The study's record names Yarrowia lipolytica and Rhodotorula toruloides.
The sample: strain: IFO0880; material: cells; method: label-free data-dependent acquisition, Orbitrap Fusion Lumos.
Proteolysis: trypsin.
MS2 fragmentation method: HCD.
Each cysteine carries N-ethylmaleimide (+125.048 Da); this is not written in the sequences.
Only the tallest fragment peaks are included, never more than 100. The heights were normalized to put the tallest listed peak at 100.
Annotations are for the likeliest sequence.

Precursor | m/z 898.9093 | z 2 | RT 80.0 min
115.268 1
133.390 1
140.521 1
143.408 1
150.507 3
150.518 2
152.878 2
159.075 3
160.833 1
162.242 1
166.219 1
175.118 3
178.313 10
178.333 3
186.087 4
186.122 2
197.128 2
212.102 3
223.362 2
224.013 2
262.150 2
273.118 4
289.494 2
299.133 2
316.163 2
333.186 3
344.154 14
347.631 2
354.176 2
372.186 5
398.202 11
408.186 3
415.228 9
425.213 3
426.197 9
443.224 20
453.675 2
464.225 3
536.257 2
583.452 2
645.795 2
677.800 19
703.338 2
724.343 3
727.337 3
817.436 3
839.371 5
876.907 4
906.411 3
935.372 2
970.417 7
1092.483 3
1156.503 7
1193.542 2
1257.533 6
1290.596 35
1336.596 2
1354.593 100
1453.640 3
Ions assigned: y(11) at 1354.593 | y(11)-CH4SO at 1290.596 | b(5) at 443.224 | y(11)²⁺ at 677.800 | b(4) at 344.154 | a(5) at 415.228 | b(5)-NH3 at 426.197 | y(8) at 970.417 | y(9) at 1156.503 | y(10) at 1257.533 | internal-SANV at 372.186 | y(7) at 839.371 | internal-AN at 186.087 | internal-SAN at 273.118 | y(6) at 724.343 | y(12)²⁺ at 727.337 | b(3)-H2O at 212.102 | y(1) at 175.118 | y(4) at 464.225 | y(12) at 1453.640 | b(5)-H2O at 425.213 | b(2) at 159.075 | y(8)-CH4SO at 906.411 | y(3) at 333.186 | y(11)-H2O at 1336.596 | y(10)-CH4SO at 1193.542 | y(2) at 262.150 | y(11)-CH4SO²⁺ at 645.795 | y(3)-NH3 at 316.163 | internal-VP at 197.128
Peptide: ASANVPTWMDM[Oxidation]IMASR (0.95)
Mods: oxidation on M11 | Chemical formula: C75H121N21O24S3 | Share of listed intensity explained: 79% | Observed mass: 1795.804 Da | Residues the ladder does not order: A1-S2, A3-N4, M11-I12